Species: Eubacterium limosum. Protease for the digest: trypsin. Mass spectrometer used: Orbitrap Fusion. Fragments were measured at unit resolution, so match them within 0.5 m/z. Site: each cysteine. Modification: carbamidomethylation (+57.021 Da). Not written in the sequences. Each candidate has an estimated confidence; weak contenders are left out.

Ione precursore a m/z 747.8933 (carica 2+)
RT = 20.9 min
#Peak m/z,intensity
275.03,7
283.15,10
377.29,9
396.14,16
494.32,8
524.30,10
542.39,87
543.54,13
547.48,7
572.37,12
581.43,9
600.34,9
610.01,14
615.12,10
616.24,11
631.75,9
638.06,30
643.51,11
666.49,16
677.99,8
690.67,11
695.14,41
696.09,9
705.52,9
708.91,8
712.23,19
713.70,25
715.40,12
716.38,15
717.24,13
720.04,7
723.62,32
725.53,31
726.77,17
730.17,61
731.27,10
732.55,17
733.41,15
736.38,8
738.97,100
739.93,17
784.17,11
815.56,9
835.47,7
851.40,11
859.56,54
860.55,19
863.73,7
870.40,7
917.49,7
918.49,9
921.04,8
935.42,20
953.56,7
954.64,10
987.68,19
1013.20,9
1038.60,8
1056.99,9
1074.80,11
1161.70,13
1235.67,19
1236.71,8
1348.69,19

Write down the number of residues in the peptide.
Length: 14 residues.

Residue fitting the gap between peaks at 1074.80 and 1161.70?
With a residue mass of 87.03, serine (S) matches the gap of 86.90.

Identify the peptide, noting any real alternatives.
YGLSSKDTTPGQIK (99%)

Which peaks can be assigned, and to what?
* 542.39 = y5
* 643.51 = y6
* 859.56 = y8
* 987.68 = y9
* 494.32 = y9++
* 1074.80 = y10
* 1161.70 = y11
* 581.43 = y11++
* 638.06 = y12++
* 953.56 = b9
* 1235.67 = b12
* 1348.69 = b13
* 524.30 = y5-H2O
* 835.47 = b8-NH3
* 935.42 = b9-H2O
* 738.97 = precursor-H2O++
* 543.54 = y5 isotope
* 860.55 = y8 isotope
* 1236.71 = b12 isotope

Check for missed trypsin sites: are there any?
1: after K6.